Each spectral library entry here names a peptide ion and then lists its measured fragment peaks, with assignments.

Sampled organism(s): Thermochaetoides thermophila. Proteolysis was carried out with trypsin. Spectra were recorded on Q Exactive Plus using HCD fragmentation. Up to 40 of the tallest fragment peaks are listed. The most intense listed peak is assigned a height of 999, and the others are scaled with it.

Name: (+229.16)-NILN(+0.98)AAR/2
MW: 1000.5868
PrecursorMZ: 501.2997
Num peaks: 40
112.087 40 immonium R-NH3
115.086 32
116.070 30
158.092 117 y1-NH3
175.119 431 y1
229.129 98 y2-NH3
230.170 171 intact tag
246.156 43 y2
248.180 27
288.202 109
300.167 47 y3-NH3
316.218 38 a1
317.192 999 y3
344.212 199 b1
386.214 48
414.209 27 y4-H2O
415.192 60 y4-NH3
429.301 101 a2
432.219 250 y4
457.297 292 b2
492.295 49 parent-H2O(2+)
492.788 90 parent-NH3(2+)
545.304 75 y5
570.381 243 b3
586.338 49
587.407 29
588.391 81
658.388 54 y6
673.340 35
684.405 34
685.407 782 b4
687.385 36
715.382 146
756.445 228 b5
772.431 59
827.487 83 b6
843.468 56
844.467 205
846.476 205
847.474 248
Estimated confidence: confident, 99%

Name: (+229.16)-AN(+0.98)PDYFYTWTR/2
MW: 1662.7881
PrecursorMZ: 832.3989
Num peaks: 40
120.080 69 immonium F
136.075 101 immonium Y
159.091 163 immonium W
173.467 52
175.119 152 y1
213.087 82 internal N(+0.98)P
227.102 79
230.170 262 intact tag
240.134 54
259.139 74 y2-NH3
273.211 95 a1
301.206 159 b1
344.248 75
376.275 106
416.233 999 b2
430.257 49
447.312 77
534.344 144
628.312 297 b4
647.429 80
731.377 202
762.455 48
791.376 177 b5
810.388 71
823.395 62 parent-H2O(2+)
859.507 181
917.454 123
938.445 192 b6
1030.538 49
1036.487 368 y7
1085.601 91
1101.507 84 b7
1145.569 54
1184.543 50 b8-H2O
1202.560 80 b8
1204.548 55
1248.566 793 y9
1363.592 54 y10
1506.665 90
1507.666 104
Estimated confidence: confident, 99%